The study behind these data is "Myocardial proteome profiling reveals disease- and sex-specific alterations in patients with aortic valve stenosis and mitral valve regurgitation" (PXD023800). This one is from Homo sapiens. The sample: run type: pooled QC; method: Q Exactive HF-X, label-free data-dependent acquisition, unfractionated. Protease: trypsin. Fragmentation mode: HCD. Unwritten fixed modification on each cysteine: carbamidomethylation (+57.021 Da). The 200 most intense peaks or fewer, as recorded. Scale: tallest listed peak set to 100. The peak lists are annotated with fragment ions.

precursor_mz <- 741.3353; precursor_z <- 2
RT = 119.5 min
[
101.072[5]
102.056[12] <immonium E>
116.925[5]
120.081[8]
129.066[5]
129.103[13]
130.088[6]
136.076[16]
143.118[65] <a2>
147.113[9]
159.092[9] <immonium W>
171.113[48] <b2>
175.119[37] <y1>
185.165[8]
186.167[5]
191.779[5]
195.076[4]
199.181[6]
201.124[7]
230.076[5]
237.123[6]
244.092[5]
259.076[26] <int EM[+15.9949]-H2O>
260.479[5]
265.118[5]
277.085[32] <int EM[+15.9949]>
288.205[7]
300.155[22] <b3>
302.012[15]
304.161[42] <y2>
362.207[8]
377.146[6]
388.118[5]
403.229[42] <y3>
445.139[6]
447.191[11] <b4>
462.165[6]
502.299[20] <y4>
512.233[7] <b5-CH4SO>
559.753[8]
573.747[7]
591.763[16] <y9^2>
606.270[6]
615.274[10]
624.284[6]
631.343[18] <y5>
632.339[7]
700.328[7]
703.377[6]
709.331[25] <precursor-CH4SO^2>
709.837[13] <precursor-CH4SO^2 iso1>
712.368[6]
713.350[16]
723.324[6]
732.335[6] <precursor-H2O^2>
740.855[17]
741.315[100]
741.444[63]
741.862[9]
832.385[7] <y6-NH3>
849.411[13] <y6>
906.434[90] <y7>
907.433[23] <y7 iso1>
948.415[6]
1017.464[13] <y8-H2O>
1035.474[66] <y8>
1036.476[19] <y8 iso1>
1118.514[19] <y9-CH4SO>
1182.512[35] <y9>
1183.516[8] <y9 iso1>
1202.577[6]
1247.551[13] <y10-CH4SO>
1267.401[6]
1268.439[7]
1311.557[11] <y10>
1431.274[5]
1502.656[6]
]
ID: GLEM[+15.9949]EGW[+31.9898]EVVER (90%)
Chemical formula: C62H96N16O24S | Theoretical neutral mass: 1480.6504 Da | Precursor mass error: +3.8 ppm | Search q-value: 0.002 | Source protein: DnaJ homolog subfamily C member 11 (DNAJC11, Q9NVH1) | Location: 85-96